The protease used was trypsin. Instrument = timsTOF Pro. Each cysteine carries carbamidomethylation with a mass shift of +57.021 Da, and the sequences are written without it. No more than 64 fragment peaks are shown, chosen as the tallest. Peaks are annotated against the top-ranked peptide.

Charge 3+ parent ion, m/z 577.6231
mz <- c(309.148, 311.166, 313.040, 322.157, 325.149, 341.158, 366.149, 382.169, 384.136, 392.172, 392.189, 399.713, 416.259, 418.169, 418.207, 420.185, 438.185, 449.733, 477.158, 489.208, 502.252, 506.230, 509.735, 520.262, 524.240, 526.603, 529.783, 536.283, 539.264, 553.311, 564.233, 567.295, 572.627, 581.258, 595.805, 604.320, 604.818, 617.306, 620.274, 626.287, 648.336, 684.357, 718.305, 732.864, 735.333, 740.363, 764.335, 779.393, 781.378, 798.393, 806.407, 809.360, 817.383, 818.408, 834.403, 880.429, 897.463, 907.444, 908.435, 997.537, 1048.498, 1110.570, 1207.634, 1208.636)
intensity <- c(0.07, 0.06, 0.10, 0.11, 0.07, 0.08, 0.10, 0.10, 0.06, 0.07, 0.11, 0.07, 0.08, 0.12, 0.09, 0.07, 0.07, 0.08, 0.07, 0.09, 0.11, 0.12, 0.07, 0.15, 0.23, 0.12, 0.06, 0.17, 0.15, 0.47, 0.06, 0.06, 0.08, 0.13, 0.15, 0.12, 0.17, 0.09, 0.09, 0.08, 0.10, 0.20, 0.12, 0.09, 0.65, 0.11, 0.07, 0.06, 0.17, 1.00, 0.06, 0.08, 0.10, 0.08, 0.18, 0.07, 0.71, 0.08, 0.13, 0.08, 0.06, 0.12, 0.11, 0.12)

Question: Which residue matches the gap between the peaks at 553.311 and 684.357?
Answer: The observed gap, 131.046, agrees with the residue mass of methionine (M), 131.040.

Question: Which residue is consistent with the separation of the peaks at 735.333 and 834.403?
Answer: Peak-to-peak difference 99.070; matches valine (V), residue mass 99.068.

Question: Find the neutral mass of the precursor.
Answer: It is 1729.847 Da, since (m/z − 1.00728) × 3 gives that value.

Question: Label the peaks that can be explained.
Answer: y3 at 416.259 | y4 at 553.311 | y5 at 684.357 | y6 at 798.393 | y7 at 897.463 | y9 at 1110.570 | y10 at 1207.634 | y10(2+) at 604.320 | y13(2+) at 740.363 | b6 at 524.240 | b8 at 735.333 | b9 at 834.403 | y4-NH3 at 536.283 | y6-NH3 at 781.378 | y7-NH3 at 880.429 | y10-NH3(2+) at 595.805 | b5-NH3 at 420.185 | b6-H2O at 506.230 | b8-NH3 at 718.305 | b9-NH3 at 817.383 | a9 at 806.407 | int PNV at 311.166 | int PNASPN at 581.258 | y10(2+) 13C at 604.818 | y10 13C at 1208.636

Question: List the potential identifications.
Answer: PGPNASPNVVNMHLQR
Confidence in the match: very strong
Alternative assignments: nothing close

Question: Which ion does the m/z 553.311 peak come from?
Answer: At m/z 553.311 the ion is y4, which denotes the last 4 residues (HLQR), charge 1+.

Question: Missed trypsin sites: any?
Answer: It has none.

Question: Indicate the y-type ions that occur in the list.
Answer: y3, y4, y5, y6, y7, y9, y10 and y13.

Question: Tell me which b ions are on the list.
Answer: b6, b8 and b9.